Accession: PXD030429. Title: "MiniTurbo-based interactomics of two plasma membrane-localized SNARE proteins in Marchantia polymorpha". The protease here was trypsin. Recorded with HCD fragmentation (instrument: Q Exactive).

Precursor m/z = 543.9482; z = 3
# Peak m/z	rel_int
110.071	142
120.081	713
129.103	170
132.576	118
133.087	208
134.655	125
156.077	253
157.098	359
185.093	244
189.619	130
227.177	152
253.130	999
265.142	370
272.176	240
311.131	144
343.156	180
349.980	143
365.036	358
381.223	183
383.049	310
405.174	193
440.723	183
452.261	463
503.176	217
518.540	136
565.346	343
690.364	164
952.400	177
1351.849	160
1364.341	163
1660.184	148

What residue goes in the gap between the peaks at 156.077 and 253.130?
Peak-to-peak difference 97.053; matches proline (P), residue mass 97.053.

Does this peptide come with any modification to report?
Nope.

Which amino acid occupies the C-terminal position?
H = histidine.

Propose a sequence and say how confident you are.
SPFQEFTDLLAKPH [99%]

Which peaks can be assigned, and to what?
imm. H = 110.07; imm. F = 120.08; y1 = 156.08; a2 = 157.10; b2 = 185.09; int. LL = 227.18; y2 = 253.13; y3 = 381.22; int. FQE = 405.17; y4 = 452.26; y5 = 565.35; b8 = 952.40

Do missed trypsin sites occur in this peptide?
Zero.

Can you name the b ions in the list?
b2 and b8.